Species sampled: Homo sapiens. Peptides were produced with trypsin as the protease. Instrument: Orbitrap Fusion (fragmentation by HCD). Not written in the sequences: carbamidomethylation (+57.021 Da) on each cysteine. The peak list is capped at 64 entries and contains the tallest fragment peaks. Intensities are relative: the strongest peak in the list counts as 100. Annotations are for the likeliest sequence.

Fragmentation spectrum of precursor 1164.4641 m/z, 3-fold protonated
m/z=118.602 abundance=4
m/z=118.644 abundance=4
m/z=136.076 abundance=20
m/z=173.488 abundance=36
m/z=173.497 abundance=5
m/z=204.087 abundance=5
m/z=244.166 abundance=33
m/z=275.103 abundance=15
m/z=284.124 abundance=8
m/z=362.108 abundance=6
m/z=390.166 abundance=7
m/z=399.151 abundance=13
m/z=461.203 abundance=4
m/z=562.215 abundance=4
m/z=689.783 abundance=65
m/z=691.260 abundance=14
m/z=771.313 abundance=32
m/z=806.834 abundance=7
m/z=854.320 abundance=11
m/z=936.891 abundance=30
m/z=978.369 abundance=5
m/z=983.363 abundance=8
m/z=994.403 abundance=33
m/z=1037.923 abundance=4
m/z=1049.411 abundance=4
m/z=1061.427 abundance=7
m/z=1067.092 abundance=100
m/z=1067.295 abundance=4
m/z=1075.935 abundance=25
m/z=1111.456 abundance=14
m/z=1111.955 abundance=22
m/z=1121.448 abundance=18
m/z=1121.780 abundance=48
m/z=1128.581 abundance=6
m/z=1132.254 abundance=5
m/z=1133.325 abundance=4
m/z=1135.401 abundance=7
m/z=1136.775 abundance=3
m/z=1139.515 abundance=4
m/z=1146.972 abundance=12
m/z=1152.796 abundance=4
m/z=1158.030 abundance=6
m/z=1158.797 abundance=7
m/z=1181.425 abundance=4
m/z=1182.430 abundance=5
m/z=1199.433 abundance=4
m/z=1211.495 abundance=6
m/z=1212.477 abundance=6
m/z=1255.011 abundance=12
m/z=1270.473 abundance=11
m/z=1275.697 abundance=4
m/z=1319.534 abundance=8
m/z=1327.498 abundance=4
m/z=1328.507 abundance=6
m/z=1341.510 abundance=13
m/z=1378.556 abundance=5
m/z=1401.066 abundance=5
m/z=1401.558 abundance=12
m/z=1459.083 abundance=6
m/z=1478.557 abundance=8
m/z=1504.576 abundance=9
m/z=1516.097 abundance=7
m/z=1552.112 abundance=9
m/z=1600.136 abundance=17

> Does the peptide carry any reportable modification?
Yes, record acetylation on the N-terminus and oxidation on M24.

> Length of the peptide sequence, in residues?
The peptide is 30 residues long.

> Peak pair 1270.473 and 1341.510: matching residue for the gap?
The gap amounts to 71.037; the matching residue is alanine (A) at residue mass 71.037.

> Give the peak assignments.
244.166,y2 +PK
1378.556,y12
689.783,y12++
771.313,y13++ +Y
806.834,y14++ +A
936.891,y16++ +PY
994.403,y17++ +D
1075.935,y18++ +Y
1111.456,y19++ +A
1146.972,y20++ +A
1211.495,y21++ +E
1255.011,y22++ +S
1319.534,y23++ +E
1401.066,y24++ +Y
1516.097,y26++ +DD
1600.136,y28++ +PA
1067.092,y28+++
1121.448,y29+++ +Y
390.166,b3 +[+42.0106]-SYP
461.203,b4 +A
691.260,b6 +DD
854.320,b7 +Y
983.363,b8 +E
1199.433,b10 +SE
1270.473,b11 +A
1341.510,b12 +A
1504.576,b13 +Y
1061.427,y9-H2O
275.103,b2-H2O
1181.425,b10-H2O
284.124,int PAD
399.151,int PADD
562.215,int PADDY
136.076,imm. Y
1111.955,y19++ M+1
1121.780,y29+++ M+1
1182.430,b10-H2O M+1
1401.558,y24++ M+1

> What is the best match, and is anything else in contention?
[+42.0106]-SYPADDYESEAAYDPYAYPSDYDM[+15.9949]HTGDPK, high, 99%